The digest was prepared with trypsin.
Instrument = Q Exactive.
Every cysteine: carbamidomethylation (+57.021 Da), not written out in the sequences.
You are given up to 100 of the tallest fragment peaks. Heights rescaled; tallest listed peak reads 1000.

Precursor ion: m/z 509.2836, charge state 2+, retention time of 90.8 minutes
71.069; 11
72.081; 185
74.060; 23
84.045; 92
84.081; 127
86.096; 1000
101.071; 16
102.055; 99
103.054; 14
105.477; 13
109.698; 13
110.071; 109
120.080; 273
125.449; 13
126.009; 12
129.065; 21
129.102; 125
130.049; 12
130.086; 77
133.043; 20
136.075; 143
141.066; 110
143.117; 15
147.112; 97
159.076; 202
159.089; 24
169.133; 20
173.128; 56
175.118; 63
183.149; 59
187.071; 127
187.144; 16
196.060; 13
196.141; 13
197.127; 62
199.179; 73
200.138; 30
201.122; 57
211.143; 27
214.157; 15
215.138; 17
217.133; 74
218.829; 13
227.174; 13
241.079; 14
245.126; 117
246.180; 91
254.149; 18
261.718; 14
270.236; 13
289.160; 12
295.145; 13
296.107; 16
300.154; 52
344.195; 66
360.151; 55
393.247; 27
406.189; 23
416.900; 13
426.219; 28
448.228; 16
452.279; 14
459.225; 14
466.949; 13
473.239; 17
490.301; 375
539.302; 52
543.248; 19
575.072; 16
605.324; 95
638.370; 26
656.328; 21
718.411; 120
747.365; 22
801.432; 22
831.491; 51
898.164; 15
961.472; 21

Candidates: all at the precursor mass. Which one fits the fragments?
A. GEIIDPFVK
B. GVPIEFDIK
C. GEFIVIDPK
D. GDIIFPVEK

The answer is A.

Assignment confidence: 0.99
Fragment matches: 72.081 (Imm-V) | 84.045 (Imm-E-H2O) | 84.081 (Imm-K-NH3) | 86.096 (Imm-L/I) | 102.055 (Imm-E) | 120.080 (Imm-F) | 129.102 (y_1-H2O) | 130.086 (y_1-NH3) | 147.112 (y_1) | 159.076 (a_2) | 187.071 (b_2) | 199.179 (int(II-CO)) | 217.133 (int(PF-CO)) | 227.174 (int(II)) | 245.126 (int(PF)) | 246.180 (y_2) | 300.154 (b_3) | 344.195 (int(PFV)) | 360.151 (int(DPF)) | 393.247 (y_3) | 473.239 (int(IDPF)) | 490.301 (y_4) | 605.324 (y_5) | 718.411 (y_6) | 831.491 (y_7)